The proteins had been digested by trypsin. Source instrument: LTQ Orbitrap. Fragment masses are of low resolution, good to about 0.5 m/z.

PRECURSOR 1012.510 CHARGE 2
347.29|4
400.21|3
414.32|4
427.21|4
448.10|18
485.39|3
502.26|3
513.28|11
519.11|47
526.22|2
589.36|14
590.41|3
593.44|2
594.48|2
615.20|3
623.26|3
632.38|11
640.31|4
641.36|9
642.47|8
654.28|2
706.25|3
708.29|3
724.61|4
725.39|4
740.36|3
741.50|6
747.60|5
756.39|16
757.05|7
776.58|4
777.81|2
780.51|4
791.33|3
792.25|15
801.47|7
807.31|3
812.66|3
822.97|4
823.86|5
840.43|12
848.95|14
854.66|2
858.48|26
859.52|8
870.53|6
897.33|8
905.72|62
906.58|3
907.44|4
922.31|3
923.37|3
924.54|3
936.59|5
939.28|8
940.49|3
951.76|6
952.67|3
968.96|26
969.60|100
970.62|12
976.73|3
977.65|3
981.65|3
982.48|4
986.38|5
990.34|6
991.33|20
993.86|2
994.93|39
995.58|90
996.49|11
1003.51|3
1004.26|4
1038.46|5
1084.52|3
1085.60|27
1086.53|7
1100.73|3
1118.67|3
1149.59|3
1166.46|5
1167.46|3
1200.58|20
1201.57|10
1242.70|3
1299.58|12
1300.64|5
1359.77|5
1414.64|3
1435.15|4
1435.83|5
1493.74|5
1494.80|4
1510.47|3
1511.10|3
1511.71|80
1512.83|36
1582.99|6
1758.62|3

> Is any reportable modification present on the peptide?
Yes, modified as follows: a heavy SILAC label on K18.

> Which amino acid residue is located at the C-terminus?
K, lysine.

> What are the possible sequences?
VDINAPDVDVQGPDWHLK[+6.0201]
Posterior probability: 99%
Other candidates: n/a

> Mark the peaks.
589.36 [y4], 801.47 [y6], 858.48 [y7], 986.38 [y8], 1085.60 [y9], 1200.58 [y10], 1299.58 [y11], 1414.64 [y12], 1511.71 [y13], 756.39 [y13²⁺], 792.25 [y14²⁺], 848.95 [y15²⁺], 905.72 [y16²⁺], 513.28 [b5], 725.39 [b7], 1038.46 [b10], 840.43 [y7-H2O], 641.36 [y11-H2O²⁺], 1493.74 [y13-H2O], 593.44 [b6-NH3], 708.29 [b7-NH3], 807.31 [b8-NH3], 1149.59 [b11-NH3], 414.32 [a4], 1003.51 [precursor-H2O²⁺], 590.41 [y4 iso1], 859.52 [y7 iso1], 1086.53 [y9 iso1], 1201.57 [y10 iso1], 1300.64 [y11 iso1], 1512.83 [y13 iso1]

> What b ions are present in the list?
b5, b7 and b10.